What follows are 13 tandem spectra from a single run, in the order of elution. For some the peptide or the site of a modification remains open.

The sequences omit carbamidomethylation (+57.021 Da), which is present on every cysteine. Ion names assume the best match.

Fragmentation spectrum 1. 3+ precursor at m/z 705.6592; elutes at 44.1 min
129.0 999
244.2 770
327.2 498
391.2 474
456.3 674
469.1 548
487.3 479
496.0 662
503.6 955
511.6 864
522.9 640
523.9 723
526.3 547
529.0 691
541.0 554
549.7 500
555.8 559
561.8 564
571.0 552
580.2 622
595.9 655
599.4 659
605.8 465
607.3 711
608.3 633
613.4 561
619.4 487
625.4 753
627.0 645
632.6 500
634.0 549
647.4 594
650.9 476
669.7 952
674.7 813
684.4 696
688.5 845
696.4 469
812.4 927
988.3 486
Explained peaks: no ion series assigned
Possible identities: unidentified

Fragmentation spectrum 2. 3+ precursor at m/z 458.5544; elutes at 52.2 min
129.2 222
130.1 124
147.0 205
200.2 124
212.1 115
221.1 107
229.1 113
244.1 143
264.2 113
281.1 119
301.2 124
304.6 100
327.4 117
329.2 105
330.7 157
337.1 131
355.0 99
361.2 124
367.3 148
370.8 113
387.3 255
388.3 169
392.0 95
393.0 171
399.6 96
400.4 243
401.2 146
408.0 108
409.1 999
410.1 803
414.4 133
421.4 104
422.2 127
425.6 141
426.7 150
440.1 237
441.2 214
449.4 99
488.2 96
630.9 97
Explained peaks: no ion series assigned
Possible identities: unassigned

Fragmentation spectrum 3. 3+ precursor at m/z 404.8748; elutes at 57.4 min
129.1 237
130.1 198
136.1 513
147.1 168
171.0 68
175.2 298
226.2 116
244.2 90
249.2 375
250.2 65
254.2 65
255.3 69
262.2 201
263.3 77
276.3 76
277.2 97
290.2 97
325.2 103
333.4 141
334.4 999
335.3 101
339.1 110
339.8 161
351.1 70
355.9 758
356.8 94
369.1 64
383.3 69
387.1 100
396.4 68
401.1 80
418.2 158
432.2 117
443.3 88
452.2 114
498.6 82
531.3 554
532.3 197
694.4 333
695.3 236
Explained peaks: no ion series assigned
Possible identities: no confident match

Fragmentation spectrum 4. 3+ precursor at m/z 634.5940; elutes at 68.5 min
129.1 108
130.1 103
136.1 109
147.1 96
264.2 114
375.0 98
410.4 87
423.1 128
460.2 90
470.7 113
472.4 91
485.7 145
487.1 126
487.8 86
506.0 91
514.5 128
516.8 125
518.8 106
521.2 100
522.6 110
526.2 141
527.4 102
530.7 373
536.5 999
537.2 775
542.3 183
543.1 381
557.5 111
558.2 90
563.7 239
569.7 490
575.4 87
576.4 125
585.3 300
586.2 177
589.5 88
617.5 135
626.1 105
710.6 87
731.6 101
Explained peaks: no ion series assigned
Possible identities: unknown

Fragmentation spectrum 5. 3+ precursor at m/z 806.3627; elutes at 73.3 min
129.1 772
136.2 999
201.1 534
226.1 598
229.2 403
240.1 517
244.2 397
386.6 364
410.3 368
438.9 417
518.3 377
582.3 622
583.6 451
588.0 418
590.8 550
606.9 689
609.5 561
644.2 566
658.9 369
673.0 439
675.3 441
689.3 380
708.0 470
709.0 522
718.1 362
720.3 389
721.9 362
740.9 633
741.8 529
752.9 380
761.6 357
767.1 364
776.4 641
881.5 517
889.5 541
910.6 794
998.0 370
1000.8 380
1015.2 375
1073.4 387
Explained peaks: no ion series assigned
Possible identities: not identified

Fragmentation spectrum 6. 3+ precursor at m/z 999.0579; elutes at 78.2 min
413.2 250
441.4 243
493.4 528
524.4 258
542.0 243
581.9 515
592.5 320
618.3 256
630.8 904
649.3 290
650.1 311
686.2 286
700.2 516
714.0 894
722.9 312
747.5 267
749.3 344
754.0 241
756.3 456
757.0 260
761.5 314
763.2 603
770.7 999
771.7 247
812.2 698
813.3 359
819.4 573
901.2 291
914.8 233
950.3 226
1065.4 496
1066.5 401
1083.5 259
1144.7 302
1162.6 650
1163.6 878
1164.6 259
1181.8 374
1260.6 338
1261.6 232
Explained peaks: no ion series assigned
Possible identities: no confident match

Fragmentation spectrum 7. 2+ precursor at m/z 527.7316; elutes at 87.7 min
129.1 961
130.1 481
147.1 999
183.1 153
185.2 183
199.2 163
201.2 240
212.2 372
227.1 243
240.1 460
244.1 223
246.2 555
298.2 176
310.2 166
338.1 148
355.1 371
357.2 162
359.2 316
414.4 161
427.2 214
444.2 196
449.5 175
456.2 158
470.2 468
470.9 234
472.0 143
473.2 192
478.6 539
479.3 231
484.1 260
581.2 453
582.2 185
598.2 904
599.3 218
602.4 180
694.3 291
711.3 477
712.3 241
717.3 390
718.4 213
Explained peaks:
147.1,y1
129.1,y1-H2O
598.2,b5-H3PO4
246.2,y2
478.6,precursor-H3PO4^2
711.3,b6-H3PO4
240.1,b2-H3PO4
717.3,y6
355.1,b3-H3PO4
359.2,y3
484.1,b4-H3PO4
712.3,b6-H3PO4 iso1
599.3,b5-H3PO4 iso1
718.4,y6 iso1
473.2,y4
602.4,y5
310.2,a2
456.2,y4-NH3
338.1,b2
Possible identities:
* [Acetyl]-S[Phospho]QDENIVK | 98%
Mods: acetylation on the N-terminus and phosphorylation on S1 | Molecular formula: C40H68N11O20P | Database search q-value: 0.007

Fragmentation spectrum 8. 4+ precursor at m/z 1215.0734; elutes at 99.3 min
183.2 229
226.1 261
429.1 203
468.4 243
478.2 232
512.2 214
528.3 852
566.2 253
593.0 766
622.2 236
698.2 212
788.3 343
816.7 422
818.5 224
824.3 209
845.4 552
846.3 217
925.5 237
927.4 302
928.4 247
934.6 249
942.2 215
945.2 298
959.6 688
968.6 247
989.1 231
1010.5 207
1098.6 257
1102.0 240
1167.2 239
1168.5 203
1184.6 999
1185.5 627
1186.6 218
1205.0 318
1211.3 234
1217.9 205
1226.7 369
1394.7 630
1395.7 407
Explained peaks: no ion series assigned
Possible identities: unassigned

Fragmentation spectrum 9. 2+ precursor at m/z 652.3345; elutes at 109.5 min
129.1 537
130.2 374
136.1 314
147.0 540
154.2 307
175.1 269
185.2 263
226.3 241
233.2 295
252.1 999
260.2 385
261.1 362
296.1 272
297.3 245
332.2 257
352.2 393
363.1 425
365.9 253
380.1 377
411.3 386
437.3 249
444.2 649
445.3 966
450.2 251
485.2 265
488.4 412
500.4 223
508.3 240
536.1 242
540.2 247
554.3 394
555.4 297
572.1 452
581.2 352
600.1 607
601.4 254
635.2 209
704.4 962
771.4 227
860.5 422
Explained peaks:
147.0,y1
129.1,y1-H2O
352.2,b7^2
260.2,y2
Possible identities:
* KEDDASGNNLLK | 65%

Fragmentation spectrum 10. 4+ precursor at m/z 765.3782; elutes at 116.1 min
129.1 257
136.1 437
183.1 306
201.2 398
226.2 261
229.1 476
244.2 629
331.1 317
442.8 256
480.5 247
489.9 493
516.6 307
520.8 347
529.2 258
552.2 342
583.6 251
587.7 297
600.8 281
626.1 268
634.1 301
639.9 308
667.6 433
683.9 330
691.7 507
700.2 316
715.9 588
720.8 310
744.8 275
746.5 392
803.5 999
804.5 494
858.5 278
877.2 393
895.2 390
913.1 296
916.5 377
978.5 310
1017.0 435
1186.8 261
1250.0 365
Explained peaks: no ion series assigned
Possible identities: no confident match

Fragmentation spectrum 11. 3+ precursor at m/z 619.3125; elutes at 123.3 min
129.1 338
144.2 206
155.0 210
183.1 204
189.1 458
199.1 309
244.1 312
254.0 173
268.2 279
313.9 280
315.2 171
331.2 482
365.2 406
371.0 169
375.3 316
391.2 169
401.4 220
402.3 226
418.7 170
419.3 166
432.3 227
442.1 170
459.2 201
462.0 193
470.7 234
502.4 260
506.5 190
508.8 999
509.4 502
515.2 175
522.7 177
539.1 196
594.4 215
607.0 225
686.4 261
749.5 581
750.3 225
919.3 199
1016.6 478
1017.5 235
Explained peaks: no ion series assigned
Possible identities: no reliable match

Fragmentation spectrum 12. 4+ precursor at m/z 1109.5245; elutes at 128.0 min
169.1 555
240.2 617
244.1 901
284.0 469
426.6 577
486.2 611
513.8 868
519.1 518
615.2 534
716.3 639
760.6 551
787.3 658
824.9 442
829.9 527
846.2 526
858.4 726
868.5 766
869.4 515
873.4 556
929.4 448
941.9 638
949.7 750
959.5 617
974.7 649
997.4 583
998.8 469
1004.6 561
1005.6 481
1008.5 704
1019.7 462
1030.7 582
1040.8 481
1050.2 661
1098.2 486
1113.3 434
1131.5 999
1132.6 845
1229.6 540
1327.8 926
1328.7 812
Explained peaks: no ion series assigned
Possible identities: unassigned

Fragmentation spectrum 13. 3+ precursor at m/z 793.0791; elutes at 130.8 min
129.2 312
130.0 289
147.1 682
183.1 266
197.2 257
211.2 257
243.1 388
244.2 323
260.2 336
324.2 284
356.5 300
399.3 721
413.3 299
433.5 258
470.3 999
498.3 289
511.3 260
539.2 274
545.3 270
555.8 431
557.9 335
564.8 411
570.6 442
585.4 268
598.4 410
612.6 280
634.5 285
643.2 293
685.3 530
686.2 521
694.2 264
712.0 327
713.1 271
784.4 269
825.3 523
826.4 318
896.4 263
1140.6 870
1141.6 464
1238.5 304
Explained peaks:
470.3,y4
147.1,y1
685.3,y6
570.6,y10^2 or b10-H3PO4^2
598.4,y5
243.1,y2-NH3
260.2,y2
1238.5,b10
643.2,b5
784.4,y7 or y14^2
896.4,b8-H3PO4
Possible identities:
* [Acetyl]-SREDLS[Phospho]IAEDLNQVSKPLLK | 85%
* [Acetyl]-S[Phospho]REDLSIAEDLNQVSKPLLK | 15%
Mods: acetylation on the N-terminus and phosphorylation on S6 | Molecular formula: C99H170N27O38P | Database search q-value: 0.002

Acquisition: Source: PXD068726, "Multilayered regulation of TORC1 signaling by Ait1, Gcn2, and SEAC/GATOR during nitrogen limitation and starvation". The biological source of the sample is Saccharomyces cerevisiae. The protease used was trypsin. Acquisition instrument: Orbitrap Fusion Lumos. MS2 resolution: low (0.5 m/z tolerance).